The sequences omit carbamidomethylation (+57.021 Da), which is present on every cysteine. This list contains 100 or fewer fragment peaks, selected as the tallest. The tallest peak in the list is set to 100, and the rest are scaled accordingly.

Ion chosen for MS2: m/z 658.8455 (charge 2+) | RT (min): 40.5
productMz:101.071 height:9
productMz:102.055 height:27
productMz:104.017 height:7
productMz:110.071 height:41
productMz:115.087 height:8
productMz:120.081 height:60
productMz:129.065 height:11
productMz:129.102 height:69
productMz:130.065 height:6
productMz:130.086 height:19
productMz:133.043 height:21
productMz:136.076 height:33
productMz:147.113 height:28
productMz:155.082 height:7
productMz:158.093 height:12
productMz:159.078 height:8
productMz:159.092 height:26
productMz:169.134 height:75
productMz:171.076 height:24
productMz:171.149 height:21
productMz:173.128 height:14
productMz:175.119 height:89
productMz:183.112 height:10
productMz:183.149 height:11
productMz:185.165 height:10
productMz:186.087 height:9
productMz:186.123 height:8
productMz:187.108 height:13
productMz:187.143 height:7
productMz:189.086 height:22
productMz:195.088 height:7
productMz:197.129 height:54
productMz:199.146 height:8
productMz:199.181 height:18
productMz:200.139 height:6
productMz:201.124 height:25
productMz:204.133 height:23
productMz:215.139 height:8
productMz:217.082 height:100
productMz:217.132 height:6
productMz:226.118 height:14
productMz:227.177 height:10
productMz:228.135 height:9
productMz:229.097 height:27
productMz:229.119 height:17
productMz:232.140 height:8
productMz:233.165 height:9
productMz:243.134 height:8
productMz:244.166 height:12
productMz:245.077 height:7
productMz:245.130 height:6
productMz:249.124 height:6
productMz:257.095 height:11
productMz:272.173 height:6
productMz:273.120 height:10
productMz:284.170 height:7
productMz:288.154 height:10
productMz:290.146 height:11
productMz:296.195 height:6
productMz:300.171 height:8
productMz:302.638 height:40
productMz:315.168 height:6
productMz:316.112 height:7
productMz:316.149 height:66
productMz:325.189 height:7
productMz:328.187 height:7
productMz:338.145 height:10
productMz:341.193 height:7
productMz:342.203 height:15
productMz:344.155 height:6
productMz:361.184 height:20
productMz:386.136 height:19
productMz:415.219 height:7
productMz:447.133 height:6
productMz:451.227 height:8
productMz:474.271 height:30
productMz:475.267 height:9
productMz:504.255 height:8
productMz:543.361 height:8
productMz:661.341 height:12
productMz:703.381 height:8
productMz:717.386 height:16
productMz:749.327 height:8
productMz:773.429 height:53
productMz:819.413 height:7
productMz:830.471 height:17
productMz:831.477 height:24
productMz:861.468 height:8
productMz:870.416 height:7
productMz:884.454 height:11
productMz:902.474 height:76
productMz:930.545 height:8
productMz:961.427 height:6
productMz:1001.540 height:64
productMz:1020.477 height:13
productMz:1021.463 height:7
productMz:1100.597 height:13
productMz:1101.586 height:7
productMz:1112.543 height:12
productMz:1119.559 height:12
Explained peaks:
- y1 +R, 175.12
- y2 +D, 290.15
- y3 +A, 361.18
- y4 +I, 474.27
- y6 +LW, 773.43
- y7 +E, 902.47
- y8 +V, 1001.54
- b2 +TD, 217.08
- b3 +V, 316.15
- b4 +V, 415.22
- y1-NH3, 158.09
- y2-NH3, 273.12
- y3-NH3, 344.16
- y7-H2O, 884.45
- a2, 189.09
- a3, 288.15
- int VVE, 328.19
- int VEL, 342.20
- imm E, 102.06
- imm W, 159.09
Proposed peptides:
#1 TDVVELWIADR: firm
PTMs: none; Error: -0.6 ppm; Backbone bonds with an ion: 8 of 10; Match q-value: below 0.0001; Neutral mass: 1315.676 Da; Order not shown by the fragments: T1-D2, L6-W7

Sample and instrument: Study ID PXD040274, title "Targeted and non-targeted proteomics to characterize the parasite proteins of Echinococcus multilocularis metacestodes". Sample origin: Echinococcus multilocularis. Sample conditions: material: metacestode vesicle tissue; method: nanoLC C18, Q Exactive, data-dependent label-free. Cleaved with trypsin. Which fragmentation method? HCD.